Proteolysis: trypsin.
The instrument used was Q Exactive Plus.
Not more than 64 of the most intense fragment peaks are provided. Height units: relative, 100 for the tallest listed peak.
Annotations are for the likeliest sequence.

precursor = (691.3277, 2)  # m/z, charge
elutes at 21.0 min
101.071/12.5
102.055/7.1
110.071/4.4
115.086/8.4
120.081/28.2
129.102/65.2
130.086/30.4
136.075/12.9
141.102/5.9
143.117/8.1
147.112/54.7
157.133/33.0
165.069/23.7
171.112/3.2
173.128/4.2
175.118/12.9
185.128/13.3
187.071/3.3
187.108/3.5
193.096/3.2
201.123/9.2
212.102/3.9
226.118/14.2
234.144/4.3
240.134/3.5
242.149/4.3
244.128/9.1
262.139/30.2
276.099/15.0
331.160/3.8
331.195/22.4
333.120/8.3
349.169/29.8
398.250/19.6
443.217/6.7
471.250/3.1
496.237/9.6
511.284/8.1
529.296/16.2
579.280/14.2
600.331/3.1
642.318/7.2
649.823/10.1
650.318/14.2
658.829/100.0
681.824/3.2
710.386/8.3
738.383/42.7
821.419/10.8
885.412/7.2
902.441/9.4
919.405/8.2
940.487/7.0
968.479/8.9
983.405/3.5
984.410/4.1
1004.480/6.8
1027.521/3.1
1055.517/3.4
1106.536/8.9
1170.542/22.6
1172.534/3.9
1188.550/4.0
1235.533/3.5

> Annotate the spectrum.
y1 at 147.112 | y2 at 234.144 | y3 at 331.195 | y5 at 529.296 | y6 at 600.331 | y10 at 902.441 | y12 at 1106.536 | b2 at 276.099 | b3 at 333.120 | b13 at 1235.533 | y1-H2O at 129.102 | y1-NH3 at 130.086 | y5-H2O at 511.284 | y10-NH3 at 885.412 | y10-NH3++ at 443.217 | b2-CH4SO at 212.102 | int. AAP at 240.134 | imm Q at 101.071 | imm F at 120.081

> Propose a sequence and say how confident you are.
M[Oxidation]QGFGSSAAPTPSK
Assignment confidence: 85%
Runners-up: other (prob. 15%)
Probably mixed in: ALGRPQDM[Oxidation]FSDK (2+, m/z 690.83): b2 at 185.128 | b3 at 242.149 | y2 at 262.139 | y3 at 349.169 | b4 at 398.250 | y4 at 496.237 | b7 at 738.383 | y8 at 983.405